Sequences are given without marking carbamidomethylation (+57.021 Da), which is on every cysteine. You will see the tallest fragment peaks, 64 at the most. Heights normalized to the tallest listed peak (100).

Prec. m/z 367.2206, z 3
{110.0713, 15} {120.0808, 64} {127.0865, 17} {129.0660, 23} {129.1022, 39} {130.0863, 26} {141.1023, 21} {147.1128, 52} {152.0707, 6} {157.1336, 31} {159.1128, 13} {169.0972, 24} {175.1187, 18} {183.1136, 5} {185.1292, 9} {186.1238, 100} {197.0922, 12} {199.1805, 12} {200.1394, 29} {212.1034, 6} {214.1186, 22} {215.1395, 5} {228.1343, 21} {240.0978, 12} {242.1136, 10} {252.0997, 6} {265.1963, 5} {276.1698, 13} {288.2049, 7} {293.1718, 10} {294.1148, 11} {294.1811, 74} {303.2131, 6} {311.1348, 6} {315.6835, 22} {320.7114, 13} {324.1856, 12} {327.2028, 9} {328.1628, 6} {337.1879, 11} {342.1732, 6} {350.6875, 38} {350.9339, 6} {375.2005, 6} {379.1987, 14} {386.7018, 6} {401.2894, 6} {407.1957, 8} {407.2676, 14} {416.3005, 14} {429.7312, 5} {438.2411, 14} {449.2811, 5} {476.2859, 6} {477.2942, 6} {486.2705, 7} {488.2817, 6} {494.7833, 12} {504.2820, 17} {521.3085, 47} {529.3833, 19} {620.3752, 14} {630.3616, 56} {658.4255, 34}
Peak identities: y1-18 at 129.1022, y1-17 at 130.0863, y1 at 147.1128, y3-17^2+ at 200.1394, b2-18 at 240.0978, y4^2+ at 265.1963, y2 at 303.2131, b3-18 at 311.1348, y5-18^2+ at 320.7114, y3 at 416.3005, y8-17^2+ at 477.2942, y4 at 529.3833, y5 at 658.4255
Plausible peptides:
1. EQAIELLRK 99%
Modifications: none | Formula: C48H86N14O15 | Share of listed intensity explained: 22% | Backbone bonds with an ion: 5 of 8 | Protein match: Tensin-4 (TNS4, Q8IZW8) | Position in protein: 457-465 | Taxon: Homo sapiens | Neutral mass: 1098.640 Da

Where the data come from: The sample derives from Homo sapiens. Recorded for this sample: material: integrin adhesion complexes from keratinocytes; time: 72 h culture; extract: DTBP-crosslinked integrin adhesion complex isolation, in-gel trypsin digestion. Cleaved with trypsin. Mass spectrometer: Q Exactive HF.